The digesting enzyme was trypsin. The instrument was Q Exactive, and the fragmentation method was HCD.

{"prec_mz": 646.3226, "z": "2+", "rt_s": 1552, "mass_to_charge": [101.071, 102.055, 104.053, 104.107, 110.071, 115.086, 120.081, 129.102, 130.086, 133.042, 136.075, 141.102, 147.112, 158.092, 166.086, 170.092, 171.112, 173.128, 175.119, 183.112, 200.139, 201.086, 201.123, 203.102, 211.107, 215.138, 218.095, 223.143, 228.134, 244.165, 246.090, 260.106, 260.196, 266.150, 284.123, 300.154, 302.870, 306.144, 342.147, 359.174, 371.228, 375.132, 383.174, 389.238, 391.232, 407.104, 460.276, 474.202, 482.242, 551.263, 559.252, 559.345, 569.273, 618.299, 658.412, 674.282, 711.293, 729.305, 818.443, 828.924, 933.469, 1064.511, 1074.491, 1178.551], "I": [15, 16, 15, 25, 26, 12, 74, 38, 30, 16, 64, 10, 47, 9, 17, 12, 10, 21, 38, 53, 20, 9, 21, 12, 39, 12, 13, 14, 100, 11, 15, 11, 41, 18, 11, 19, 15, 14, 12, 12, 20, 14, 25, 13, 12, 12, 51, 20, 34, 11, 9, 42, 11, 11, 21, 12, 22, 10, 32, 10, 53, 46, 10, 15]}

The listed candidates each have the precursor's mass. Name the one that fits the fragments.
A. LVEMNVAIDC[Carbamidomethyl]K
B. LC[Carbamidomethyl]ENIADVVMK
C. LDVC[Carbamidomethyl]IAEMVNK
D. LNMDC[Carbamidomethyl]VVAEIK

Best fit: D

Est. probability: 0.99
Fragment ions: imm. E = 102.055, imm. M = 104.053, y1-H2O = 129.102, y1-NH3 = 130.086, imm. C(cam) = 133.042, y1 = 147.112, internal VA = 171.112, a2 = 200.139, internal AE = 201.086, b2-NH3 = 211.107, internal NM-CO = 218.095, b2 = 228.134, internal NM = 246.090, internal C[Carbamidomethyl]V = 260.106, y2 = 260.196, internal VAE = 300.154, b3-NH3 = 342.147, b3 = 359.174, y3-H2O = 371.228, internal DC[Carbamidomethyl]V = 375.132, y3 = 389.238, internal MDC[Carbamidomethyl] = 407.104, y4 = 460.276, b4 = 474.202, y5 = 559.345, y6 = 658.412, y7 = 818.443, y8 = 933.469, y9 = 1064.511, y10 = 1178.551